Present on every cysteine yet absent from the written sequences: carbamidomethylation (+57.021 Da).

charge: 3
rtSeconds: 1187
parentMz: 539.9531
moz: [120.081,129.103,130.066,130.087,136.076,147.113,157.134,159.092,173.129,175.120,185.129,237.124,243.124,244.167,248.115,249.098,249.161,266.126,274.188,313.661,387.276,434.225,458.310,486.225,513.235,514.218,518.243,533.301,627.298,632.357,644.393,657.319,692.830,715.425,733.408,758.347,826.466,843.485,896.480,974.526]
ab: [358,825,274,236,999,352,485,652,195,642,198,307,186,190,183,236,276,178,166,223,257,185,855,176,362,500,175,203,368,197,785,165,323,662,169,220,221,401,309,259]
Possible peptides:
1) QHQHLMQAWAIVR (0.99)
PTMs: none | Molecular formula: C72H112N24O17S | Theoretical neutral mass: 1616.8358 Da | Explained intensity: 56% | Bond coverage: 9 of 12 | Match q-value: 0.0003 | Precursor neutral mass: 1616.837 Da | Residues whose order the peaks leave open: Q1-H2, Q3-L5
Ions assigned:
m/z 157.134: internal AI-CO
m/z 159.092: immonium W
m/z 175.120: y1+
m/z 185.129: internal AI
m/z 248.115: b2-H2O+
m/z 249.098: b2-NH3+
m/z 266.126: b2+
m/z 274.188: y2+
m/z 313.661: b5-H2O++
m/z 387.276: y3+
m/z 458.310: y4+
m/z 513.235: b4-H2O+
m/z 514.218: b4-NH3+
m/z 627.298: b5-NH3+
m/z 644.393: y5+
m/z 715.425: y6+
m/z 758.347: b6-NH3+
m/z 826.466: y7-NH3+
m/z 843.485: y7+
m/z 974.526: y8+

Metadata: Proteolytic enzyme: trypsin. Acquired on Q Exactive with HCD.